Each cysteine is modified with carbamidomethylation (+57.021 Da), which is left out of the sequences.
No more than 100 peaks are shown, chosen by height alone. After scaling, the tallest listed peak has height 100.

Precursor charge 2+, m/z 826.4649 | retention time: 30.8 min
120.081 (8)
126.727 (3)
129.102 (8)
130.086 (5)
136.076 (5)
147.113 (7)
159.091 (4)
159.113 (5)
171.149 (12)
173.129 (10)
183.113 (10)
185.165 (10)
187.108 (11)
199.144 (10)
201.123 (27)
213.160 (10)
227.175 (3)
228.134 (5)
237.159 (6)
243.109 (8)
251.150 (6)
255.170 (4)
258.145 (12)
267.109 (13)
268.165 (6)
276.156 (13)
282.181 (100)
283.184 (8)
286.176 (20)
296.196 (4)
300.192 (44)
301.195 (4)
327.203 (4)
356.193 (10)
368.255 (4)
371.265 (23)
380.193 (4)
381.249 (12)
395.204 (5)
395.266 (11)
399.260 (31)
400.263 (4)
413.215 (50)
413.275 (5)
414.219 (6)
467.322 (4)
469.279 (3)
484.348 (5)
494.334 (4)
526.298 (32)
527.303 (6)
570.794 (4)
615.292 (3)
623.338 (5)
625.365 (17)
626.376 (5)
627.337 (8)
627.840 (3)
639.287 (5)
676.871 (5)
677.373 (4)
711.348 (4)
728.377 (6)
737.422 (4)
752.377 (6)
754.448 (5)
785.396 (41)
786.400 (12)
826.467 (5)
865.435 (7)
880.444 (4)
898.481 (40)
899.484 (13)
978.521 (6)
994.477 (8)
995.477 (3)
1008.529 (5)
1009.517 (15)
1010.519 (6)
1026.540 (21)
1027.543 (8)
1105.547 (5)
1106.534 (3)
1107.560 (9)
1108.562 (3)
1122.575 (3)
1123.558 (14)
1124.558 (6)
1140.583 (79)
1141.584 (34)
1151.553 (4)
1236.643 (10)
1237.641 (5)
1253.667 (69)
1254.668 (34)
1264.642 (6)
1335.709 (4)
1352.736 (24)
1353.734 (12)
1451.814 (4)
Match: LSVVLNQLCVLHEK (prob. 99%)
Modifications: only the fixed ones | Precursor mass error: +1.5 ppm | Intensity explained: 87% | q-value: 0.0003 | Source protein: Albumin (ALB, P02768) | Protein's organism: Homo sapiens | Observed mass: 1650.915 Da | Termini: one end was not made by the enzyme | Residues whose order the peaks leave open: L1-S2
Assignments: y1 +K 147.11 | y2 +E 276.16 | y3 +H 413.22 | y4 +L 526.30 | y5 +V 625.37 | y6 +C 785.40 | y7 +L 898.48 | y8 +Q 1026.54 | y9 +N 1140.58 | y9++ 570.79 | y10 +L 1253.67 | y10++ 627.34 | y11 +V 1352.74 | y11++ 676.87 | y12 +V 1451.81 | b2 +LS 201.12 | b3 +V 300.19 | b4 +V 399.26 | b7 +LNQ 754.45 | y1-H2O 129.10 | y1-NH3 130.09 | y2-H2O 258.15 | y3-H2O 395.20 | y8-H2O 1008.53 | y8-NH3 1009.52 | y9-H2O 1122.58 | y9-NH3 1123.56 | y10-NH3 1236.64 | y11-NH3 1335.71 | b2-H2O 183.11 | b3-H2O 282.18 | b4-H2O 381.25 | b5-H2O 494.33 | b7-NH3 737.42 | a2 173.13 | a4 371.27 | parent++ 826.47 | internal SV-CO 159.11 | internal VV-CO 171.15 | internal VL-CO 185.17 | internal SV 187.11 | internal VV 199.14 | internal VL 213.16 | internal LN 228.13 | internal NQ 243.11 | internal LH 251.15 | internal HE 267.11 | internal SVV-H2O 268.17 | internal SVV 286.18 | internal VLN 327.20 | internal LNQ 356.19 | internal LHE 380.19 | internal LNQL 469.28 | b3-H2O isotope 283.18 | b3 isotope 301.20 | b4 isotope 400.26 | y3 isotope 414.22 | y4 isotope 527.30 | y10++ isotope 627.84 | y11++ isotope 677.37 | y6 isotope 786.40 | y7 isotope 899.48 | y8-NH3 isotope 1010.52 | y8 isotope 1027.54 | y9-NH3 isotope 1124.56 | y9 isotope 1141.58 | y10-NH3 isotope 1237.64 | y10 isotope 1254.67 | y11 isotope 1353.73

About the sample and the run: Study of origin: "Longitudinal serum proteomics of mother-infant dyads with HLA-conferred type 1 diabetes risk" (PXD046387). The sample under study is from Homo sapiens. Sample conditions: material: cord blood serum; clinical group: HLA-conferred type 1 diabetes risk; time: birth. The digest was prepared with trypsin. The peptide ions were fragmented by HCD; the mass spectrometer was Q Exactive HF.